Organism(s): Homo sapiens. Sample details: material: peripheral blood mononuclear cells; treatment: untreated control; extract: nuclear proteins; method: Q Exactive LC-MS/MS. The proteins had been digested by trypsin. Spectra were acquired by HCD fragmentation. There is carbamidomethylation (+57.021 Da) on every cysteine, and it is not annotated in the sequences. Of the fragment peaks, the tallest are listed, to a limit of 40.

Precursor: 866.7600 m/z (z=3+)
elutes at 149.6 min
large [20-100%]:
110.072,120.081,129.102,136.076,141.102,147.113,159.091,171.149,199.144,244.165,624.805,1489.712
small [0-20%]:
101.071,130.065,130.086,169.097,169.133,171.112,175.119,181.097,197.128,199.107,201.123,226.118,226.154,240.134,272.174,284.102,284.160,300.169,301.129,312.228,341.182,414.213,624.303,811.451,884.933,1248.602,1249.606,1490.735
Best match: VVIWNMSPVLQEDDEKDENIPK
Certainty: uncertain, 60%
Observed mass: 2597.258 Da
Matched peaks:
y2 244.17
y1-H2O 129.10
b2 199.14
a2 171.15
imm(W) 159.09
y1 147.11
y2-H2O 226.15
imm(Q) 101.07
y1-NH3 130.09
y15²⁺ 884.93
b3 312.23
int(IWN) 414.21
int(SPV) 284.16